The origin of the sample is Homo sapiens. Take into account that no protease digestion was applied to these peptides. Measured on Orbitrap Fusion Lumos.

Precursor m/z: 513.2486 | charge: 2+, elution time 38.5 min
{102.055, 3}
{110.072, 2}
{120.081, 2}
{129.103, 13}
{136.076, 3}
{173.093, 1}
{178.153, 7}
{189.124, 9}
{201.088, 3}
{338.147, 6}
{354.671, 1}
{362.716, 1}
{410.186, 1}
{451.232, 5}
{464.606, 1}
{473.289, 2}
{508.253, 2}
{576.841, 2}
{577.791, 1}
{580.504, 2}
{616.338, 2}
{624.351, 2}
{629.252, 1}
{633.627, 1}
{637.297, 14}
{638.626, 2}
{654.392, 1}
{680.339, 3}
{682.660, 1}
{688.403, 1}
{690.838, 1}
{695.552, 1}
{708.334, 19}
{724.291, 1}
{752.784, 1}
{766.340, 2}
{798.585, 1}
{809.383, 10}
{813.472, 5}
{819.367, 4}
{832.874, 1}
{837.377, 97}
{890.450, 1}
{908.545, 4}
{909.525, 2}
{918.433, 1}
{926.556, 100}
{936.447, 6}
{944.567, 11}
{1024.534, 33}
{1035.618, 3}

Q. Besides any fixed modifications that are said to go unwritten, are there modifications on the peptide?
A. Modifications to report: none.

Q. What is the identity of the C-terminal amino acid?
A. Alanine [A].

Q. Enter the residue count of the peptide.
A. A total of 10 residues.

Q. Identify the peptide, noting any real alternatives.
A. AEHLGEAEVA, 99%

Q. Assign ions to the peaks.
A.
y2	189.124
b2	201.088
b3	338.147
b4	451.232
b5	508.253
b6	637.297
b7	708.334
b7++	354.671
b8	837.377
b9	936.447
b8-H2O	819.367
b8-H2O++	410.186
b9-H2O	918.433
a2	173.093
a7	680.339
a8	809.383
E immonium	102.055
H immonium	110.072

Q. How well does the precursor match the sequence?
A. The m/z calculates to 513.2485, so the error is +0.1 ppm.